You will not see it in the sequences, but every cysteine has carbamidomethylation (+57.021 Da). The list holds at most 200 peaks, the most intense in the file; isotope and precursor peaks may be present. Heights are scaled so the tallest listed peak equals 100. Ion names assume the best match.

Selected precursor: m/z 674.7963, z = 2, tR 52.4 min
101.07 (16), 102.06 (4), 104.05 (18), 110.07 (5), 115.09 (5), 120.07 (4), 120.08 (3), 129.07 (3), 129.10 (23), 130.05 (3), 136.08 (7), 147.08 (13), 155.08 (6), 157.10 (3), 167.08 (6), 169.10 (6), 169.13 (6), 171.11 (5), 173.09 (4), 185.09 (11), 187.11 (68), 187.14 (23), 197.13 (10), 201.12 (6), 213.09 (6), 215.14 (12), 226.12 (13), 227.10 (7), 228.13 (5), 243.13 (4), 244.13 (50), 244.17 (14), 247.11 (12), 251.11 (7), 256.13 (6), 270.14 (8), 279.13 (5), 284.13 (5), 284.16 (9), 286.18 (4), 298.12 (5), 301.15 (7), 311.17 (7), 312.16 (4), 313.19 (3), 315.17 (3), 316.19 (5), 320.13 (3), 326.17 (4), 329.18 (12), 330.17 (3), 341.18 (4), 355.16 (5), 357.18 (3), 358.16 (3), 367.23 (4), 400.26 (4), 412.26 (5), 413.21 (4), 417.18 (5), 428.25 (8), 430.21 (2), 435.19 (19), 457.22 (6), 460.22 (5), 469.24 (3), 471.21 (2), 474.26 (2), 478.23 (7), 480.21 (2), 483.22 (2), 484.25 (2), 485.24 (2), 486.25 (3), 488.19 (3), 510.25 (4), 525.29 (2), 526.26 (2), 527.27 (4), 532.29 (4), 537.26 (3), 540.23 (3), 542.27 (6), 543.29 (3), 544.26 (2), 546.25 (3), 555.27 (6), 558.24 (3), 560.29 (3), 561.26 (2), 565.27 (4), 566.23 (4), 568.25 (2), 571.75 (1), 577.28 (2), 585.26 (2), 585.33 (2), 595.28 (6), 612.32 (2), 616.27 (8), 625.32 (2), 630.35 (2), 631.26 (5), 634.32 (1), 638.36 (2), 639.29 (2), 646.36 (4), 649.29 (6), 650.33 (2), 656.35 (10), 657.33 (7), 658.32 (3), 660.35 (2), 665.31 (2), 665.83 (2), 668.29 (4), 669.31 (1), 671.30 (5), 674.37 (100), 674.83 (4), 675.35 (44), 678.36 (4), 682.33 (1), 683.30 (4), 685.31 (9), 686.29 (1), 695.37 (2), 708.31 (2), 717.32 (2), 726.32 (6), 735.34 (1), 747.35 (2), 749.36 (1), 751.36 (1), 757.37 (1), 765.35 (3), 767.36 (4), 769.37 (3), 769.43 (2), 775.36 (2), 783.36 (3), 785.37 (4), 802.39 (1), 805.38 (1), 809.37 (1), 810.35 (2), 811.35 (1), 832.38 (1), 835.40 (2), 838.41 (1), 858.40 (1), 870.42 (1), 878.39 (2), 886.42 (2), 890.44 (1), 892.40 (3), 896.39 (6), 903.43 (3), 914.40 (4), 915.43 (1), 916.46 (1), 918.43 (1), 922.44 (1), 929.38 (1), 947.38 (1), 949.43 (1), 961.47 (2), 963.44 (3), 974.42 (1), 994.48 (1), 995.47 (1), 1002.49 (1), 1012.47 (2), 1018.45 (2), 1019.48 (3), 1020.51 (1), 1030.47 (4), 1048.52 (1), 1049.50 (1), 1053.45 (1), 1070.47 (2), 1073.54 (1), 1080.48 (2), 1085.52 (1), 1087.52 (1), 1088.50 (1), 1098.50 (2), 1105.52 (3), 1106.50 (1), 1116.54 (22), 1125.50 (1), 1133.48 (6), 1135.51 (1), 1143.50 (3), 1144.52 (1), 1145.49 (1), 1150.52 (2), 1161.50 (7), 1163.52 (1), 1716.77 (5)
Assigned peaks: 120.07 [y1], 251.11 [y2], 435.19 [y4], 566.23 [y5], 357.18 [b4], 783.36 [b9], 914.40 [b10], 102.06 [y1-H2O], 320.13 [y3-H2O], 417.18 [y4-H2O], 974.42 [y10-H2O], 483.22 [b6-H2O], 765.35 [b9-H2O], 896.39 [b10-H2O], 1080.48 [b12-H2O], 329.18 [a4], 104.05 [immonium M]
Suggested sequence: TSPASGGPQMPSMT
Reliability: 90%
Modifications: none | Precursor error: -1.4 ppm | Matched intensity: 9% | Bond coverage: 5 of 13 | Protein: SEC24 homolog C, COPII coat complex component (Sec24c, G3X972) | Position in protein: 214-227 | Residues whose order the peaks leave open: T1-A4, S5-Q9, P11-S12

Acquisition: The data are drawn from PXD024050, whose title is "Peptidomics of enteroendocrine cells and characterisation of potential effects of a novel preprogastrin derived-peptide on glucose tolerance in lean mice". The analysed material came from Mus musculus. The peptides were not produced by a protease digestion step. The instrument used was Q Exactive.